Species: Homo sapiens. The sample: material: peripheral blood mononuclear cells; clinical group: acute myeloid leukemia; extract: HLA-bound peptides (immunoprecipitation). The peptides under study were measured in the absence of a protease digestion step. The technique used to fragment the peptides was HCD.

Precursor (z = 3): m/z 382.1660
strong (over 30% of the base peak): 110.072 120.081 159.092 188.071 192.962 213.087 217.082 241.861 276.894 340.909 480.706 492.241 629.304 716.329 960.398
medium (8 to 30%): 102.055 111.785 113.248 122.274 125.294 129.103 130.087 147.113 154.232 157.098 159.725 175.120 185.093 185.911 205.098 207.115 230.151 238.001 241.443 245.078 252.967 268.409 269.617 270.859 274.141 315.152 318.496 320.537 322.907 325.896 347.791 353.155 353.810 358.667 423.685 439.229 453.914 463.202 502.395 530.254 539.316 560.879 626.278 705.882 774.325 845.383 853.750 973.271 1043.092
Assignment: SPDESHRMW (prob. 99%)
Mods: none; Elemental formula: C48H69N15O16S; Theoretical neutral mass: 1143.4767 Da; Precursor error: -0.5 ppm; Explained intensity: 37%; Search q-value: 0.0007; Source protein: Periodic tryptophan protein 1 homolog (PWP1, Q13610); Location: 331-339; Organism: Homo sapiens; Residues the ladder does not order: R7-M8
Marked peaks: 205.098 is y1+ +W | 492.241 is y3+ +RM | 629.304 is y4+ +H | 315.152 is y4++ | 716.329 is y5+ +S | 358.667 is y5++ | 845.383 is y6+ +E | 960.398 is y7+ +D | 480.706 is y7++ | 353.155 is y8+++ +P | 185.093 is b2+ +SP | 157.098 is a2+ | 102.055 is imm(E) | 110.072 is imm(H) | 159.092 is imm(W)